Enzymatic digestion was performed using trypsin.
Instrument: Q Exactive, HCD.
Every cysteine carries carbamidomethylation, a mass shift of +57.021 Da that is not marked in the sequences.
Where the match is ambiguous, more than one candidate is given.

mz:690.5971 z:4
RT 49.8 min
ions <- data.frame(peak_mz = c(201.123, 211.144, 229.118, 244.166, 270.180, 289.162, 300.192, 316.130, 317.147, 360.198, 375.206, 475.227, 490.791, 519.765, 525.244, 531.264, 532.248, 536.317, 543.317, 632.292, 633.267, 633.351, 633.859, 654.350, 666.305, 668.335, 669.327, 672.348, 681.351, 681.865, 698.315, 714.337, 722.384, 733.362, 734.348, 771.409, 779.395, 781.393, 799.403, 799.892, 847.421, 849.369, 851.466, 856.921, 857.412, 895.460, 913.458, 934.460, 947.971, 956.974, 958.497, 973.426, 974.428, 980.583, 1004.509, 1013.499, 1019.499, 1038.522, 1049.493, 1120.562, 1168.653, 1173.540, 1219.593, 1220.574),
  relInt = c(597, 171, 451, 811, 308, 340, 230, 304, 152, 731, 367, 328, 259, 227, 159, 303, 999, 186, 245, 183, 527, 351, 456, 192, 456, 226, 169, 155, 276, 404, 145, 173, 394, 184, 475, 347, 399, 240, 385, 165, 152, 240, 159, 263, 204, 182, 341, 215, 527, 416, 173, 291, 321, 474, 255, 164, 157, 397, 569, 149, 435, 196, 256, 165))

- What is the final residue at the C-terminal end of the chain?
  Arginine (R).

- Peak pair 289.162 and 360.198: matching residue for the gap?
  Delta = 71.036; match: alanine (A) (residue mass 71.037).

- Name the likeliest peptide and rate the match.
  1. TVVVHADPDDLGLGGHELSLTTGN(+0.98)AGGR | 0.99

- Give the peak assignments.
  b2+ = 201.123 | int(DL) = 229.118 | y3+ = 289.162 | b3+ = 300.192 | y7++ = 317.147 | y4+ = 360.198 | y5+ = 475.227 | b10++ = 525.244 | y6+ = 532.248 | b5+ = 536.317 | y15++ = 714.337 | b7+ = 722.384 | y8+ = 734.348 | y17++ = 799.403 | y9+ = 847.421 | b17++ = 856.921 | b18++ = 913.458 | b9+ = 934.460 | b19-H2O++ = 947.971 | b19++ = 956.974 | b20-H2O++ = 1004.509 | b20++ = 1013.499 | y21++ = 1019.499 | b10+ = 1049.493 | b12+ = 1219.593

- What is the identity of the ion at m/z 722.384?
  At m/z 722.384 the ion is b7+, which denotes the first 7 residues (TVVVHAD), charge 1+.

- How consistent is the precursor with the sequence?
  The calculated m/z equals 690.5953; accordingly, the error equals +2.6 ppm.